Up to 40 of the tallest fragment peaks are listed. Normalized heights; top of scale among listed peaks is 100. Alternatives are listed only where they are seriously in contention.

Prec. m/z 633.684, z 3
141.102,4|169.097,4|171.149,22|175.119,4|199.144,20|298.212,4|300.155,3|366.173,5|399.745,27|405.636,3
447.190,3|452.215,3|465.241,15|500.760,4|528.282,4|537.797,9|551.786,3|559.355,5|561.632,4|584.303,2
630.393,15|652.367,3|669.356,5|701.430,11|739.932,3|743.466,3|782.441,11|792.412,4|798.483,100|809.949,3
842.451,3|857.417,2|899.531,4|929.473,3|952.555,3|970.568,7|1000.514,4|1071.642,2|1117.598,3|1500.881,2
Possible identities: {"VVVGQDALM[+15.9949]ATPAASALIR": "secure"}
Modifications: oxidation on M9 | Matched intensity: 78% | Backbone bonds with an ion: 11 of 18 | From protein: phosphoglucomutase (alpha-D-glucose-1,6-bisphosphate-dependent) (CHLRE_06g278210v5, A8J8Z1) | Residues: 127-145 | Taxon: Chlamydomonas reinhardtii | Observed mass: 1898.030 Da | Residues the ladder does not order: G4-A7, S15-I18
Fragment ions:
mz,ion
798.483,y8
399.745,y8^2
171.149,a2
199.144,b2
630.393,y6
782.441,b8
701.430,y7
970.568,y10
559.355,y5
669.356,b7
899.531,y9
1000.514,b10
792.412,y16-18^2
141.102,internal-PA-28
175.119,y1
169.097,internal-PA
298.212,b3
952.555,y10-18
929.473,b9
300.155,internal-DAL
447.190,internal-DALM[+15.9949]
1117.598,y11

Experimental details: Sample organism: Chlamydomonas reinhardtii. Soluble secretome of mating Chlamydomonas reinhardtii gametes (plus and minus mixed) was analysed to find proteases and cleaved extracellular matrix proteins such as pherophorins. Proteins were fractionated by SDS-PAGE gel slices and identified by LC-MS/MS. Runs are replicate secretome preparations without a comparison between conditions. Experimental condition: material: soluble secretome of mating gametes; extract: SDS-PAGE gel slice, tryptic digest. Digestion was done with trypsin. Run on Orbitrap Fusion.